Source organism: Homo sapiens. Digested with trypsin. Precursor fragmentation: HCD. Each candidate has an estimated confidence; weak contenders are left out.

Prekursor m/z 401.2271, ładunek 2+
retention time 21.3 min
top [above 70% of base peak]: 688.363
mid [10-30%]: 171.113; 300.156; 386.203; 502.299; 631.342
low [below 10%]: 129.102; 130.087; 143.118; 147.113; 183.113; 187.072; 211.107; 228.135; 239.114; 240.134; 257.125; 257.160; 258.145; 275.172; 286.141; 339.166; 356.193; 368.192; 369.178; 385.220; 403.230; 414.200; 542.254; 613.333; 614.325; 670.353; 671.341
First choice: LGEVQQK (almost certain)
Mods: none | Source protein: mRNA-capping enzyme (RNGTT, O60942)
Peaks accounted for: 129.102 = y1-H2O; 130.087 = y1-NH3; 143.118 = a2; 147.113 = y1; 171.113 = b2; 187.072 = GE internal; 228.135 = VQ internal; 257.125 = QQ internal; 257.160 = y2-H2O; 258.145 = y2-NH3; 275.172 = y2; 286.141 = GEV internal; 300.156 = b3; 356.193 = VQQ internal; 385.220 = y3-H2O; 386.203 = y3-NH3; 403.230 = y3; 414.200 = GEVQ internal; 502.299 = y4; 613.333 = y5-H2O; 631.342 = y5; 670.353 = y6-H2O; 671.341 = y6-NH3; 688.363 = y6